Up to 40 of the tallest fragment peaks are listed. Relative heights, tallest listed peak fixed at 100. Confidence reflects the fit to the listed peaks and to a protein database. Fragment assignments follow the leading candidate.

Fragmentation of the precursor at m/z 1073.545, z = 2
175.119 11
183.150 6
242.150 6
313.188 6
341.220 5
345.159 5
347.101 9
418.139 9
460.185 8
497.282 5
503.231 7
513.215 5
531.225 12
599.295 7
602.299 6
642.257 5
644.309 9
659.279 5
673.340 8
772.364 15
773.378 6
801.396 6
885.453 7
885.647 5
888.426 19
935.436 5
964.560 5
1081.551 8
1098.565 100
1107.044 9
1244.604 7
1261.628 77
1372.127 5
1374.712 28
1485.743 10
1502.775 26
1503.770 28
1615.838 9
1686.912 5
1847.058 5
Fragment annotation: y1 +R = 175.119, y5 = 602.299, y6 +A = 673.340, y7 +Q = 801.396, y8 +S = 888.426, y10 +PI = 1098.565, y11 +Y = 1261.628, y12 +I = 1374.712, y13 +Q = 1502.775, y14 +L = 1615.838, y15 +A = 1686.912, b3 +[Carbamyl]-IGM = 345.159, b4 +D = 460.185, b5 +A = 531.225, b6 +L = 644.309, b7 +Q = 772.364, b8 +I = 885.453, y10-NH3 = 1081.551, y11-NH3 = 1244.604, y13-NH3 = 1485.743, b5-H2O = 513.215, a5 = 503.231, internal LQ = 242.150, internal ALQ = 313.188, y13 M+1 = 1503.770
Best candidate: [Carbamyl]-IGMDALQIYPISQANANQR 80%
Precursor neutral mass: 2145.075 Da

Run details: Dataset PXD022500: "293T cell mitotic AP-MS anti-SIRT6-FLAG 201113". Source organism: Homo sapiens. Paclitaxel-arrested 293T cells lysed, anti-FLAG immunoprecipitation, SDS-PAGE, in-gel tryptic digestion; nano-LC C18 120 min gradient, Q Exactive HF-X DDA, ion trap CID MS/MS; Sequest HT/Proteome Discoverer and SAINT scoring. Experimental condition: strain: HEK293T; material: cells; treatment: paclitaxel (mitotic arrest); time: mitosis; medium: DMEM with 10% fetal bovine serum; extract: anti-FLAG immunoprecipitation, in-gel digest. The digest was prepared with trypsin. Precursors were fragmented using HCD.